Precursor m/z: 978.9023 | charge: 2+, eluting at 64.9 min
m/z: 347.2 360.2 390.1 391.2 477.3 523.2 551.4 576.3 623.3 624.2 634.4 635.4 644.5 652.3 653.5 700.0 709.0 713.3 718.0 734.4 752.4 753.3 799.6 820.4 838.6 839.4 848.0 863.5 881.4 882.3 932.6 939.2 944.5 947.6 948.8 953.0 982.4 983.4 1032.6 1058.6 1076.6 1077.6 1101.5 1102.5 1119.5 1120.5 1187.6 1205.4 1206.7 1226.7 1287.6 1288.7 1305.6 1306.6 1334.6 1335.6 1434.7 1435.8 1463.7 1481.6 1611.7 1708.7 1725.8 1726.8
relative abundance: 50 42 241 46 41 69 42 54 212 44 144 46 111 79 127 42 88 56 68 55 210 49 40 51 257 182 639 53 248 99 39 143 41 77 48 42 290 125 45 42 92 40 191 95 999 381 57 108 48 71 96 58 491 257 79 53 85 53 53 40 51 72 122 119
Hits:
1. FS(+27.99)PYEWHTEEFEDGR, probability 75%
2. (+27.99)-FSPYEWHTEEFEDGR, probability 15%
Localization is not certain.
Measured neutral mass: 1955.790 Da
Fragment ions, taking the likeliest candidate: y3 at 347.2, y5 at 623.3, y6 at 752.4, y7 at 881.4, y8 at 982.4, y9 at 1119.5, y10 at 1305.6, y10^2+ at 653.5, y11 at 1434.7, y11^2+ at 718.0, y12^2+ at 799.6, y13^2+ at 848.0, b3 at 360.2, b4 at 523.2, b5 at 652.3, b8 at 1076.6, b10 at 1334.6, b11 at 1481.6, b13 at 1725.8, y6-18 at 734.4, y9-18 at 1101.5, y10-18 at 1287.6, y10-18^2+ at 644.5, y11-18^2+ at 709.0, b5-18 at 634.4, b6-18 at 820.4, b8-18 at 1058.6, b9-18 at 1187.6, b11-18 at 1463.7, b13-17 at 1708.7, b5-18 isotope at 635.4, y6 isotope at 753.3, y7 isotope at 882.3, y8 isotope at 983.4, b8 isotope at 1077.6, y9 isotope at 1120.5, y10-18 isotope at 1288.7, y10 isotope at 1306.6, b10 isotope at 1335.6, y11 isotope at 1435.8, b13 isotope at 1726.8

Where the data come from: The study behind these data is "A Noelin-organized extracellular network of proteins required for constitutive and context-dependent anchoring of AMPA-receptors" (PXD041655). Species listed for the study: Mus musculus and Rattus norvegicus. Experimental condition: method: Orbitrap Elite, nanoLC-MS/MS, CID top-10, positive; genotype: wild type; treatment: affinity purification with anti-GluA1-4 antibody mix. Digestion was done with trypsin. Fragmentation mode: CID. Expect fragment mass errors of up to 0.5 m/z.